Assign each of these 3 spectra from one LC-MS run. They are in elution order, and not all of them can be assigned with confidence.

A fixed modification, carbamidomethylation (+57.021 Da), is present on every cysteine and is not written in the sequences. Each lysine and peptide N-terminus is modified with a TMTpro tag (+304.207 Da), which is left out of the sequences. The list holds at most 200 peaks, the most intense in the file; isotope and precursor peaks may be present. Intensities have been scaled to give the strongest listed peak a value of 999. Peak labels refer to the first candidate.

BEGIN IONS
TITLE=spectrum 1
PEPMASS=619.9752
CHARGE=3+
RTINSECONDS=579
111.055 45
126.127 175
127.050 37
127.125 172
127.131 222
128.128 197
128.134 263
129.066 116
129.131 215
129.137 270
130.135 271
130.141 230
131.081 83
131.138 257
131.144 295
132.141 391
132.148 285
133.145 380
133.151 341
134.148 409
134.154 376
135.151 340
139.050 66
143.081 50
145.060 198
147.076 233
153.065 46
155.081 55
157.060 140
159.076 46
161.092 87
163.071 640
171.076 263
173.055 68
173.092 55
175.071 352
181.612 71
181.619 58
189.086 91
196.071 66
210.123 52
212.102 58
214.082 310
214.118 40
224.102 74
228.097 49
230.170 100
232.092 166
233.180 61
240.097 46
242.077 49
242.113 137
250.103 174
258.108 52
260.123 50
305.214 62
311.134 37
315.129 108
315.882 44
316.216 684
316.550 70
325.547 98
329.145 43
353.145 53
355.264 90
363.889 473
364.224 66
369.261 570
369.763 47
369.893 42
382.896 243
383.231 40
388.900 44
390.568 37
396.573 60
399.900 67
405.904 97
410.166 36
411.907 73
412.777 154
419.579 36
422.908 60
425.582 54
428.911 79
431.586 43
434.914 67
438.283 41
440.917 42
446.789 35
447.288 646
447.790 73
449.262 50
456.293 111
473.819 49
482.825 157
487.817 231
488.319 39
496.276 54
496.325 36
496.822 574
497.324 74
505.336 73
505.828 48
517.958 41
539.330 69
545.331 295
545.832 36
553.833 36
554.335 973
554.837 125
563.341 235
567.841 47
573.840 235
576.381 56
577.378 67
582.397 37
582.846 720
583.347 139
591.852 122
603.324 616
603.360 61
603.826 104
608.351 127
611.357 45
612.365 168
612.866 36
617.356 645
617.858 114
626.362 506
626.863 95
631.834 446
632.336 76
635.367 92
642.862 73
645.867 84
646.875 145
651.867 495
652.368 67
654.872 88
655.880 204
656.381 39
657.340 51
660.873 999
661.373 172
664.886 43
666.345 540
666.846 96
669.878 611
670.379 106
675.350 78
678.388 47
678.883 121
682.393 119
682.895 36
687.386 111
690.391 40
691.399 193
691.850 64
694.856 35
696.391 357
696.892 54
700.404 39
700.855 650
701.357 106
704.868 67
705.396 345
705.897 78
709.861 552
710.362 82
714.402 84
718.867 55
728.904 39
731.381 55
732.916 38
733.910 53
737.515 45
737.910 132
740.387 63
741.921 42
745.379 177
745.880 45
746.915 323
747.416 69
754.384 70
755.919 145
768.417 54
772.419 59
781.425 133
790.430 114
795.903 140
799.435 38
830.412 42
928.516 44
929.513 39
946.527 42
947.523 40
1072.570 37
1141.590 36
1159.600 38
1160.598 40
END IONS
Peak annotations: nothing assigned
Best candidate: not identified

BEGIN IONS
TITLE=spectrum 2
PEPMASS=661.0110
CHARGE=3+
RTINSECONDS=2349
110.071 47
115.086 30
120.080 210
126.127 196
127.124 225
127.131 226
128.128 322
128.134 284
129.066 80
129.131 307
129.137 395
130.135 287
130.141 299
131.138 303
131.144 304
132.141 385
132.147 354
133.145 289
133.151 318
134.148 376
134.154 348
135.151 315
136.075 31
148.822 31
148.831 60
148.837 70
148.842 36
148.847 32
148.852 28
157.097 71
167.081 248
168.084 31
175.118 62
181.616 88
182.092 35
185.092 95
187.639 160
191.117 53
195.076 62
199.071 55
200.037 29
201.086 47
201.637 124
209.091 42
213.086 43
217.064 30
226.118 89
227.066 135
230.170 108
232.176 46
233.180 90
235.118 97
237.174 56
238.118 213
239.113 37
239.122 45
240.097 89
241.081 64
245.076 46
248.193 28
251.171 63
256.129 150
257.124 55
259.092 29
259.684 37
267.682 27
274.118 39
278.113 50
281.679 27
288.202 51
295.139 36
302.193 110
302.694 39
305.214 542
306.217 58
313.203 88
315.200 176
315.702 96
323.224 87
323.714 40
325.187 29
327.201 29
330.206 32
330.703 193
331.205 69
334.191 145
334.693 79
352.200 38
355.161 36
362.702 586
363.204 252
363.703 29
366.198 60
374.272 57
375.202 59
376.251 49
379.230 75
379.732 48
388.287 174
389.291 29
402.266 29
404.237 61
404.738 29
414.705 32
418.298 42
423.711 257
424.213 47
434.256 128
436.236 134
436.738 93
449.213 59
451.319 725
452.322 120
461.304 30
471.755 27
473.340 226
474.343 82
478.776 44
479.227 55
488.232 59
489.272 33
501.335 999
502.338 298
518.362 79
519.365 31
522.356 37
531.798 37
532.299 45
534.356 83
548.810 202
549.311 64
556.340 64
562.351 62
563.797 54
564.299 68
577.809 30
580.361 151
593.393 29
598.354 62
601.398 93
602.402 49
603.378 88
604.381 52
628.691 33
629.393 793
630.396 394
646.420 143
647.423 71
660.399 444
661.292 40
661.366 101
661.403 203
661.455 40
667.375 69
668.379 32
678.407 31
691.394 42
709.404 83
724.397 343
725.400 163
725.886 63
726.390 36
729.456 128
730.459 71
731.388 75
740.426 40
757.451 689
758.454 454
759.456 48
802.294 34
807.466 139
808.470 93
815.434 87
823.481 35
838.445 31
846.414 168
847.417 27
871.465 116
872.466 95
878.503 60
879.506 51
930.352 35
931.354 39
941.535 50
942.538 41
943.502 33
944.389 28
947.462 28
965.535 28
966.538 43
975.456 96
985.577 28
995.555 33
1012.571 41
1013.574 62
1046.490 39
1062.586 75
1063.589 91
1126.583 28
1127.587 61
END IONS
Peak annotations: 451.319 [y1] | 598.354 [y2] | 402.266 [b1] | 501.335 [b2] | 629.393 [b3] | 757.451 [b4] | 941.535 [b6] | 1012.571 [b7] | 534.356 [y2-CH4SO] | 667.375 [y3-H3PO4] | 334.191 [y3-H3PO4++] | 724.397 [y4-H3PO4] | 362.702 [y4-H3PO4++] | 871.465 [y5-H3PO4] | 436.236 [y5-H3PO4++] | 471.755 [y6-H3PO4++] | 1126.583 [y8-H3PO4] | 563.797 [y8-H3PO4++] | 740.426 [b4-NH3] | 995.555 [b7-NH3] | 374.272 [a1] | 473.340 [a2] | 601.398 [a3] | 729.456 [a4] | 157.097 [int. PS-CO] | 167.081 [int. PS-H2O] | 185.092 [int. PS] | 226.118 [int. QP] | 238.118 [int. PSA-H2O] | 256.129 [int. PSA] | 257.124 [int. QQ] | 120.080 [immonium F] | 305.214 [intact tag] | 126.127 [reporter] | 127.124 [reporter] | 127.131 [reporter] | 128.128 [reporter] | 128.134 [reporter] | 129.131 [reporter] | 129.137 [reporter] | 130.135 [reporter] | 130.141 [reporter] | 131.138 [reporter] | 131.144 [reporter] | 132.141 [reporter] | 132.147 [reporter] | 133.145 [reporter] | 133.151 [reporter] | 134.148 [reporter] | 134.154 [reporter] | 135.151 [reporter] | 168.084 [int. PS-H2O iso1] | 239.122 [int. PSA-H2O iso1] | 306.217 [intact tag iso1] | 334.693 [y3-H3PO4++ iso1] | 363.204 [y4-H3PO4++ iso1] | 363.703 [y4-H3PO4++ iso2] | 436.738 [y5-H3PO4++ iso1] | 452.322 [y1 iso1] | 474.343 [a2 iso1] | 502.338 [b2 iso1] | 564.299 [y8-H3PO4++ iso1] | 602.402 [a3 iso1] | 630.396 [b3 iso1] | 668.379 [y3-H3PO4 iso1] | 725.400 [y4-H3PO4 iso1] | 730.459 [a4 iso1] | 758.454 [b4 iso1] | 759.456 [b4 iso2] | 872.466 [y5-H3PO4 iso1] | 942.538 [b6 iso1]
Best candidate: PVQQPSAFGS[+79.9663]M[+15.9949]K
Confidence: 0.99
Next best: nothing close
Modifications: phosphorylation on S10 and oxidation on M11; Chemical formula: C72[13C]14H140N17[15N]4O27PS; Monoisotopic mass: 1980.0037 Da; Precursor error: +3.8 ppm

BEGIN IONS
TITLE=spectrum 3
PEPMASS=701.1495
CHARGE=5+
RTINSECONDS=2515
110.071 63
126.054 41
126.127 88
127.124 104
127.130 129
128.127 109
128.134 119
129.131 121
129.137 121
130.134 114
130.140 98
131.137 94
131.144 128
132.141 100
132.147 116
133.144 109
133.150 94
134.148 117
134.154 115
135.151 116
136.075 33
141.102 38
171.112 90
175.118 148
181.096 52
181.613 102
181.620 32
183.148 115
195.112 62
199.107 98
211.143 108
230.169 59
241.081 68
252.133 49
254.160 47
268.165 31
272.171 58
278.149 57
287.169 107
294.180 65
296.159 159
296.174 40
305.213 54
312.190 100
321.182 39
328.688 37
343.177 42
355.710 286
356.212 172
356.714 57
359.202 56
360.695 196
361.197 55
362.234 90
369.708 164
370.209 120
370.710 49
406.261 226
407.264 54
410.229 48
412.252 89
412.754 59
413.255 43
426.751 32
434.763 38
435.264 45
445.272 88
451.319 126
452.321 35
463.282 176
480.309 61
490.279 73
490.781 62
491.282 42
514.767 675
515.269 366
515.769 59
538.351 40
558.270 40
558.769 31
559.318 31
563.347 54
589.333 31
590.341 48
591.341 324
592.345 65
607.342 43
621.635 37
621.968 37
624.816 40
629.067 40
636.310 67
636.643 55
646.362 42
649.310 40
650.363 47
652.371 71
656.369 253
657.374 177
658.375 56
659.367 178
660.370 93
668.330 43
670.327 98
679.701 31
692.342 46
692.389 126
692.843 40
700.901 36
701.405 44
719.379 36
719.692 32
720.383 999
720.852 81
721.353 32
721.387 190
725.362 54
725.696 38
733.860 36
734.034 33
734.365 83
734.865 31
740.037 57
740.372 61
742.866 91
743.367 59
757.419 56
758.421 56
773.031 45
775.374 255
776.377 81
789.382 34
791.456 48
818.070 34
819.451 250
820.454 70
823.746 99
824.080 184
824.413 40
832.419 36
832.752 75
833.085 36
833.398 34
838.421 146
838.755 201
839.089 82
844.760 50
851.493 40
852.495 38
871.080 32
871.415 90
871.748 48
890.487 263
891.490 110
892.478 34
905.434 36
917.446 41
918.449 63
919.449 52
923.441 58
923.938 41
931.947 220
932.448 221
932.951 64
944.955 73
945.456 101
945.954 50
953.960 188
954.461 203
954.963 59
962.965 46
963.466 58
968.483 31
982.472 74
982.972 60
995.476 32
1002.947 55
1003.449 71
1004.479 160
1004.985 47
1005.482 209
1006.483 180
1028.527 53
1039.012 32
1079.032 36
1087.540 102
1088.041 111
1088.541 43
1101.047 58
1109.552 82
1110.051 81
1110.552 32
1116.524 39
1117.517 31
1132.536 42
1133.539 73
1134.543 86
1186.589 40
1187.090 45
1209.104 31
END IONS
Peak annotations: 175.118 [y1] | 775.374 [y7] | 1028.527 [y9] | 514.767 [y9++] | 1002.947 [y18++] | 871.080 [y24+++] | 362.234 [b1] | 463.282 [b2] | 591.341 [b3] | 720.383 [b4] | 819.451 [b5] | 890.487 [b6] | 692.342 [y13-H3PO4++] | 742.866 [y14-H3PO4++] | 905.434 [y17-H3PO4++] | 953.960 [y18-H3PO4++] | 1004.479 [y19-H3PO4++] | 445.272 [b2-H2O] | 563.347 [a3] | 692.389 [a4] | 791.456 [a5] | 268.165 [int. VAP] | 278.149 [int. PPT-H2O] | 294.180 [int. TPL-H2O] | 296.159 [int. PPT] | 312.190 [int. TPL] | 607.342 [int. PPTPLT] | 110.071 [immonium H] | 305.213 [intact tag] | 126.127 [reporter] | 127.124 [reporter] | 127.130 [reporter] | 128.127 [reporter] | 128.134 [reporter] | 129.131 [reporter] | 129.137 [reporter] | 130.134 [reporter] | 130.140 [reporter] | 131.137 [reporter] | 131.144 [reporter] | 132.141 [reporter] | 132.147 [reporter] | 133.144 [reporter] | 133.150 [reporter] | 134.148 [reporter] | 134.154 [reporter] | 135.151 [reporter] | 515.269 [y9++ iso1] | 515.769 [y9++ iso2] | 592.345 [b3 iso1] | 692.843 [y13-H3PO4++ iso1] | 721.387 [b4 iso1] | 743.367 [y14-H3PO4++ iso1] | 776.377 [y7 iso1] | 820.454 [b5 iso1] | 871.415 [y24+++ iso1] | 871.748 [y24+++ iso2] | 891.490 [b6 iso1] | 954.461 [y18-H3PO4++ iso1] | 954.963 [y18-H3PO4++ iso2] | 1003.449 [y18++ iso1] | 1004.985 [y19-H3PO4++ iso1]
Best candidate: GTQEVAPPTPLTPTSHTANTS[+79.9663]PRPVSGMER with an M+1 precursor
Confidence: 0.85
Next best: nothing close
Modifications: phosphorylation on S21; Chemical formula: C139[13C]7H240N41[15N]2O52PS; Monoisotopic mass: 3499.7091 Da

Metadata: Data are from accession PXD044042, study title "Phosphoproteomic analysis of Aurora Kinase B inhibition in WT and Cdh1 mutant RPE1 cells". Origin (species): Homo sapiens. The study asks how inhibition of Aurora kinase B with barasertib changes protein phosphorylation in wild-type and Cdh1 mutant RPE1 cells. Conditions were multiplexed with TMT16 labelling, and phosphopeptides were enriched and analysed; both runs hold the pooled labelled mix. The sample was digested using trypsin. The mass spectrometer used was Orbitrap Eclipse, with HCD as the fragmentation method.